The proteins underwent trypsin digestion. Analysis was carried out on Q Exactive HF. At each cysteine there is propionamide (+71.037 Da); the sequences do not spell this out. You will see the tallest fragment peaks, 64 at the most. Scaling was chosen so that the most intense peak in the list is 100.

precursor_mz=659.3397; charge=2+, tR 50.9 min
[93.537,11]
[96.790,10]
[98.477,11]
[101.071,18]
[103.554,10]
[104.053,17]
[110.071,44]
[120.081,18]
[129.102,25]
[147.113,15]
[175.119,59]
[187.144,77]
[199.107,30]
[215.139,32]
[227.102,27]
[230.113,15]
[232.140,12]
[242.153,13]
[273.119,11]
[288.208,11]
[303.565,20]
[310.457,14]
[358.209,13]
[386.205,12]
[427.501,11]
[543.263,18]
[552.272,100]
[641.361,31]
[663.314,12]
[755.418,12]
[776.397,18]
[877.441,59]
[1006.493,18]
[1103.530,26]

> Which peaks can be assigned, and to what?
552.272: y9++
187.144: a2
877.441: y7
215.139: b2
199.107: int(PE-CO)
227.102: int(PE)
1103.530: y9
129.102: y1-H2O
1006.493: y8
776.397: y6
101.071: imm. Q
543.263: y9-H2O++
104.053: imm. M
147.113: y1
663.314: y5

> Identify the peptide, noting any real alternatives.
1. TLPETLEQMQK (0.99)

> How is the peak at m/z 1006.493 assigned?
It is y8 at m/z 1006.493: the last 8 residues (ETLEQMQK), charge 1+.

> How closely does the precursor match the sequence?
The error is +0.2 ppm, given a calculated m/z of 659.3396.

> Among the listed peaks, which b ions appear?
b2.